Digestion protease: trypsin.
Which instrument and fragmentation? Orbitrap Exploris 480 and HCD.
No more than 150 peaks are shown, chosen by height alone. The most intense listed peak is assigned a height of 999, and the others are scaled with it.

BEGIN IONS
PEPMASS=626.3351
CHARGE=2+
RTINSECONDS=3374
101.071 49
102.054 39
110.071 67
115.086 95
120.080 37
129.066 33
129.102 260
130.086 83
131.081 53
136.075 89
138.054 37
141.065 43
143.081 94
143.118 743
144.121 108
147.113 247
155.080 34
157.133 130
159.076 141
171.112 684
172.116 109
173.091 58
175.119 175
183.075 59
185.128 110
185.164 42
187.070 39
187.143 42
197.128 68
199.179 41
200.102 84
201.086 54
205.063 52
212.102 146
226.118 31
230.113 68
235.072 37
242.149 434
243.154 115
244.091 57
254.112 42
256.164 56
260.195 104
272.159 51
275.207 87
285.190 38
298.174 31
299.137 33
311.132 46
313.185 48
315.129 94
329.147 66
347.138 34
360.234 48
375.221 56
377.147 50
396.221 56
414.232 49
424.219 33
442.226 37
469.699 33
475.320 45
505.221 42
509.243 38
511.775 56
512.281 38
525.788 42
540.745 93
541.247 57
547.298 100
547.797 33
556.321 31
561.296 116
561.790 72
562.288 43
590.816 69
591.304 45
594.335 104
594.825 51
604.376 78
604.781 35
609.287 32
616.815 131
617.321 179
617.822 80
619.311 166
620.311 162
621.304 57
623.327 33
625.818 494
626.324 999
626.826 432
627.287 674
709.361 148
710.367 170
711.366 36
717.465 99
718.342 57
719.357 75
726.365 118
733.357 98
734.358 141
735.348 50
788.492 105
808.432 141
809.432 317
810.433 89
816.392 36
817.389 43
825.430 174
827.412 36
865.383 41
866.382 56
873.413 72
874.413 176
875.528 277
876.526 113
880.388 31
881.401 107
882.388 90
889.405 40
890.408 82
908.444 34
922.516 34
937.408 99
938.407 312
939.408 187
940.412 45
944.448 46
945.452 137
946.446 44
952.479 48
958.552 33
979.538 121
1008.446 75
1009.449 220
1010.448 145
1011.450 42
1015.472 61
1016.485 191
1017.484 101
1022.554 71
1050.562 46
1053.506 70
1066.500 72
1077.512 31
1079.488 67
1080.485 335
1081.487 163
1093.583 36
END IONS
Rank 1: ASAM(ox)SAIESIKK
P(correct): 0.99
Other contenders: none
Mods: oxidation on M4; Molecular formula: C52H94N14O19S; Precursor error: +1.3 ppm; Explained intensity: 17%; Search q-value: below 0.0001; Neutral mass: 1250.656 Da
Ion assignments: 147.113 y1; 275.207 y2; 475.320 y4; 604.376 y5; 717.465 y6; 788.492 y7; 875.528 y8; 1022.554 y9; 511.775 y9^2; 1093.583 y10; 547.298 y10^2; 590.816 y11^2; 159.076 b2; 230.113 b3; 377.147 b4; 129.102 y1-H2O; 130.086 y1-NH3; 958.552 y9-CH4SO; 141.065 b2-H2O; 212.102 b3-H2O; 131.081 a2; 594.335 p-CH4SO^2; 617.321 p-H2O^2; 102.054 imm. E; 512.281 y9^2 iso1; 547.797 y10^2 iso1; 617.822 p-H2O^2 iso1; 876.526 y8 iso1
Probably mixed in: AVAAGM(ox)NPM(ox)DLK, charge 2, m/z 625.30; its peaks: 171.112 b2; 242.149 b3; 260.195 y2; 313.185 b4; 375.221 y3; 619.311 y5; 733.357 y6; 880.388 y7; 937.408 y8; 1008.446 y9; 1079.488 y10